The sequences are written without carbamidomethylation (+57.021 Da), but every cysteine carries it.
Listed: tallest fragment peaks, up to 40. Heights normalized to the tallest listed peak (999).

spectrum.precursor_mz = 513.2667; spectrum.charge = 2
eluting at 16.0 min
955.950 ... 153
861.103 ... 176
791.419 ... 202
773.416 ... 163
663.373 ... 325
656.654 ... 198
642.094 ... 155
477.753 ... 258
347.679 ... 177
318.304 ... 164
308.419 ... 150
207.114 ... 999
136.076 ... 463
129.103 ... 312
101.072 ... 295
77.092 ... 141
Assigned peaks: 207.114 is a(2) | 136.076 is immonium Y | 663.373 is y(6) | 129.103 is y(1)-18 | 101.072 is immonium Q | 477.753 is y(8)(2+) | 791.419 is y(7) | 773.416 is y(7)-18
Top candidate: AYQTEASKK
P(correct): 90%
Modified residues: none | Formula: C44H72N12O16 | Theoretical neutral mass: 1024.5189 Da | Bond coverage: 3 of 8 | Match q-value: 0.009 | Source protein: Leucine--tRNA ligase (leuS, P67512) | Protein's organism: Staphylococcus aureus | Measured neutral mass: 1024.519 Da

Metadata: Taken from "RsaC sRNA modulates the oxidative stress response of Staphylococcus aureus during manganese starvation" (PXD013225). Sample: Staphylococcus aureus. Recorded for this sample: material: cytoplasmic proteins; method: label-free nanoLC-MS/MS. Digested with trypsin.